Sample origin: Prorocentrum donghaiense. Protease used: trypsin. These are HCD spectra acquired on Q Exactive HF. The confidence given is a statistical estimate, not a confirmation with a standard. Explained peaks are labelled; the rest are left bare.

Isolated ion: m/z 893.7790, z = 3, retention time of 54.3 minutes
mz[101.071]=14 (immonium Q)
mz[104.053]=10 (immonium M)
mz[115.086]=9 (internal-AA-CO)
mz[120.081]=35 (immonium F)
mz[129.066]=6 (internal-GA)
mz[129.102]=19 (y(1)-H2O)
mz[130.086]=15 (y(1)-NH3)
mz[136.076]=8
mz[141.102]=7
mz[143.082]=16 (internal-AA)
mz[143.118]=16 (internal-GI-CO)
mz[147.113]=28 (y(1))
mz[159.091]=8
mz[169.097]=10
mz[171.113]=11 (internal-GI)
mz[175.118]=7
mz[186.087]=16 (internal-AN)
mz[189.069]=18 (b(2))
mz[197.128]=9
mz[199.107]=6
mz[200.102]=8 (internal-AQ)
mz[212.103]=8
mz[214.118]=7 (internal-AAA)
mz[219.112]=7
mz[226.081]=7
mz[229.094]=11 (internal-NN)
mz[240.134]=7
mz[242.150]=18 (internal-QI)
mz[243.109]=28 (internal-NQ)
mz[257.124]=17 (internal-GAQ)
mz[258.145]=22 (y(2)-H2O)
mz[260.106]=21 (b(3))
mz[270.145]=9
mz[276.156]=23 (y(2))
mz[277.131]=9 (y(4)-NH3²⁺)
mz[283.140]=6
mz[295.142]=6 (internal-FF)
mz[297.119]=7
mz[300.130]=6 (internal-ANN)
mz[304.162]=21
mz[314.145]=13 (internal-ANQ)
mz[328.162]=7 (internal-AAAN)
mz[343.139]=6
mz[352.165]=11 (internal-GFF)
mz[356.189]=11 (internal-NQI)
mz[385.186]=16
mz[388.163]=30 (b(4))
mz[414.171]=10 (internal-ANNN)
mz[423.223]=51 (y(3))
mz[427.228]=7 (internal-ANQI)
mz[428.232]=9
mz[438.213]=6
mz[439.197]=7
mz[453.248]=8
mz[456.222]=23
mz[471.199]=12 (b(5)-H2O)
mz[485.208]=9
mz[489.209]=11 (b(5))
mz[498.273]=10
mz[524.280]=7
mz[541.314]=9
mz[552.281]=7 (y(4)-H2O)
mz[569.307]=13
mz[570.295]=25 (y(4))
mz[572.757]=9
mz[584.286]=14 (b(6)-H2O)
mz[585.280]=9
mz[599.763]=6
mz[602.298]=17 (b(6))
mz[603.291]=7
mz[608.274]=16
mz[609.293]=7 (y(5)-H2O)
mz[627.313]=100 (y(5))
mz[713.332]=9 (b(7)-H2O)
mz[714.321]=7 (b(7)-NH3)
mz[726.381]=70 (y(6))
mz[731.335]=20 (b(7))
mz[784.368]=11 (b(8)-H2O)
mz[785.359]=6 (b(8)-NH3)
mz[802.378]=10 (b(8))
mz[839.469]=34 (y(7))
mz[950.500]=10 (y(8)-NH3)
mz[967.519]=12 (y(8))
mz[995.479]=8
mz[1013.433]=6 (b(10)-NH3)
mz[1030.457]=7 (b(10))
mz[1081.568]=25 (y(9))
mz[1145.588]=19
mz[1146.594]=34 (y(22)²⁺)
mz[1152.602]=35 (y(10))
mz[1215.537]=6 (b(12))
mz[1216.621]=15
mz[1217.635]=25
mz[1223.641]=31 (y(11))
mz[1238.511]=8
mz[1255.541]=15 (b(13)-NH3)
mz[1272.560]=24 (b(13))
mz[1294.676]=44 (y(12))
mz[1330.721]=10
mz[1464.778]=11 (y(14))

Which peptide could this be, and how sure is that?
MGAQTIEANNNAGIAAANQIVGFFEK
Confidence: 99%

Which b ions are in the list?
b2, b3, b4, b5, b6, b7, b8, b10, b12 and b13.